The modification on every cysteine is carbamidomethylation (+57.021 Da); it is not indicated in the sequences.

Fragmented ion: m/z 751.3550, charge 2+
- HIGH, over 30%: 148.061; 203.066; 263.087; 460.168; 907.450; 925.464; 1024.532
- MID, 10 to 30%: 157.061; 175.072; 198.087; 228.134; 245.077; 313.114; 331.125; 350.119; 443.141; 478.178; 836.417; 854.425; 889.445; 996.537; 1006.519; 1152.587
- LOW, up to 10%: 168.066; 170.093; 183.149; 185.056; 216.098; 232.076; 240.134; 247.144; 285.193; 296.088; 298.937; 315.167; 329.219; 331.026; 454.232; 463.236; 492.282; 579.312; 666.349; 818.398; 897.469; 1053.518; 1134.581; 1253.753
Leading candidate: KTVYSSSTAVQSDE - almost certain
Molecular formula: C62H100N16O27; Theoretical neutral mass: 1500.6944 Da; Precursor error: +0.7 ppm; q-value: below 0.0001; Protein: Dual E2 ubiquitin-conjugating enzyme/E3 ubiquitin-protein ligase BIRC6 (Birc6, O88738); Protein positions: 1523-1536; Residues the ladder does not order: K1-V3, S7-T8
What each peak is: 148.061 = y_1, 157.061 = int SS-18, 175.072 = int SS, 185.056 = int SD-18, 198.087 = int QS-18, 203.066 = int SD, 216.098 = int QS, 228.134 = int VQ, 245.077 = y_2-18, 263.087 = y_2, 313.114 = int QSD-18, 315.167 = int VQS, 329.219 = b_3, 331.125 = int QSD, 350.119 = y_3, 454.232 = b_9-18^2, 460.168 = y_4-18, 463.236 = b_9^2, 478.178 = y_4, 492.282 = b_4, 579.312 = b_5, 666.349 = b_6, 836.417 = b_8-18, 854.425 = b_8, 897.469 = a_9, 907.450 = b_9-18, 925.464 = b_9, 996.537 = a_10, 1006.519 = b_10-18, 1024.532 = b_10, 1134.581 = b_11-18, 1152.587 = b_11

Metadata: The study identifies MHC class II peptides from Francisella tularensis presented by mouse bone marrow-derived dendritic cells infected with the LVS strain or its dsbA deletion mutant, with lipopolysaccharide-stimulated uninfected cells as controls. It also compares the proteomes of in vitro cultured LVS and LVS dsbA mutant bacteria by label-free quantitation. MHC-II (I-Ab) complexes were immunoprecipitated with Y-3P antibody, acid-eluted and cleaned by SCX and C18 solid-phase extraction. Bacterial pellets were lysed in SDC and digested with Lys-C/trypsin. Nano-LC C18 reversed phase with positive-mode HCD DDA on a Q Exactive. These peptides were analyzed without prior protease digestion. Analysis was carried out on Q Exactive.